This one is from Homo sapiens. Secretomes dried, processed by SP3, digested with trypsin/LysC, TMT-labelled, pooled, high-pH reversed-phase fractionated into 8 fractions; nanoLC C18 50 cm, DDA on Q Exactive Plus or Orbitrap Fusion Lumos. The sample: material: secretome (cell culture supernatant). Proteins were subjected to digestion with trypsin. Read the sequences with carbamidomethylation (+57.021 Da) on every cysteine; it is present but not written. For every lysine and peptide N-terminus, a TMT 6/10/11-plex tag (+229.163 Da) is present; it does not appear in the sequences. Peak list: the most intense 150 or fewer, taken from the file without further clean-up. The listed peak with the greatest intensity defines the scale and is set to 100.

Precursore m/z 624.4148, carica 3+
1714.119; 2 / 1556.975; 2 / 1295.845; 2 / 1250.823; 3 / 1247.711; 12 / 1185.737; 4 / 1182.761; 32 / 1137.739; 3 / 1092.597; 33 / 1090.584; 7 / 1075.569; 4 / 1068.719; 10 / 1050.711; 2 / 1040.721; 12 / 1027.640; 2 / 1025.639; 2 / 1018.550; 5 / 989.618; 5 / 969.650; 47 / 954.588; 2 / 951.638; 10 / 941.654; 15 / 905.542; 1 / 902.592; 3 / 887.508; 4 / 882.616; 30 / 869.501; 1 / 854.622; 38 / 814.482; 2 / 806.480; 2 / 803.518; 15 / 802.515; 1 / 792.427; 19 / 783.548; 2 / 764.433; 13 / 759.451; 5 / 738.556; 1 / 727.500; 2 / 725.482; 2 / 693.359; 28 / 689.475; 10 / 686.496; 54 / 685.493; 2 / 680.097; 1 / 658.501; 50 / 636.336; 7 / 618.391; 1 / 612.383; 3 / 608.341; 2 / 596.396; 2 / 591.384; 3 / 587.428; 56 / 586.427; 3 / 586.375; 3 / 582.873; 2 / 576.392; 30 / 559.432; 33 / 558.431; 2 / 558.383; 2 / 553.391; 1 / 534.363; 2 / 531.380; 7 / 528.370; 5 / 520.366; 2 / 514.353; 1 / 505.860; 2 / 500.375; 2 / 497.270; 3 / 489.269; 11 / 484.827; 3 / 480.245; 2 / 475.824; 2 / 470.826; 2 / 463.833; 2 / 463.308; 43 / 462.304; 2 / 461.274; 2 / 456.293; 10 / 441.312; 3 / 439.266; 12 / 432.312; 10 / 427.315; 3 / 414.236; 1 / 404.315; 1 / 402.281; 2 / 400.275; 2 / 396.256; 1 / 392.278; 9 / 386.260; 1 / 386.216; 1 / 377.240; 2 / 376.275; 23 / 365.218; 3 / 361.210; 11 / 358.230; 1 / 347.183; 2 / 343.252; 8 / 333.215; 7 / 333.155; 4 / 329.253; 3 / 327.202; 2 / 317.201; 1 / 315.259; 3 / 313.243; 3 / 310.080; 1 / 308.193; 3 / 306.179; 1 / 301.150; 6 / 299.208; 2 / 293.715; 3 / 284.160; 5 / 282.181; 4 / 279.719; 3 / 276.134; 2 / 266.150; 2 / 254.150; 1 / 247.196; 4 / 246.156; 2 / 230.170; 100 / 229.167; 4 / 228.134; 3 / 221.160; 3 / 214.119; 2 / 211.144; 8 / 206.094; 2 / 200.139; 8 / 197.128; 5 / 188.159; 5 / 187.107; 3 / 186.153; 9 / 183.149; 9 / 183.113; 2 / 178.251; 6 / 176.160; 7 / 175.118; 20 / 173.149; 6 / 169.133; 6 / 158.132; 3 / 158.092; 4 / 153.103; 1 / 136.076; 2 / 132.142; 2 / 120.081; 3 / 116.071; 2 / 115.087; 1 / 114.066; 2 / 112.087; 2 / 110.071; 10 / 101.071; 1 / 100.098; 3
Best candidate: KVPVSVNLLSK 99%
Formula: C78[13C]12H158N17[15N]3O21 | Calculated mass: 1870.2224 Da | Mass error: +0.1 ppm | Backbone bonds with an ion: 10 of 10 | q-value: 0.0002 | From protein: Ribosomal L1 domain-containing protein 1 (RSL1D1, O76021) | Position in protein: 178-188 | Taxon: Homo sapiens | Observed mass: 1870.223 Da
Peak annotations:
m/z 230.170: cleaved tag
m/z 587.428: b1
m/z 686.496: b2
m/z 658.501: a2
m/z 969.650: b5
m/z 463.308: y2
m/z 854.622: a4
m/z 559.432: a1
m/z 1182.761: b7
m/z 576.392: y3
m/z 882.616: b4
m/z 376.275: y1
m/z 941.654: a5
m/z 803.518: y5
m/z 1040.721: a6
m/z 1068.719: b6
m/z 951.638: b5-H2O
m/z 689.475: y4
m/z 392.278: b3(2+)
m/z 200.139: internal NL-CO
m/z 301.150: internal SVN
m/z 169.133: internal VP-CO
m/z 197.128: internal VP
m/z 989.618: y7
m/z 284.160: internal PVS
m/z 1185.737: y9
m/z 187.107: internal VS
m/z 228.134: internal NL
m/z 497.270: internal PVSVN
m/z 902.592: y6
m/z 266.150: internal PVS-H2O
m/z 1295.845: b8
m/z 214.119: internal VN
m/z 582.873: b7-H2O(2+)
m/z 327.202: internal VNL
m/z 1050.711: b6-H2O
m/z 558.383: y3-H2O
m/z 783.548: b3
m/z 414.236: internal SVNL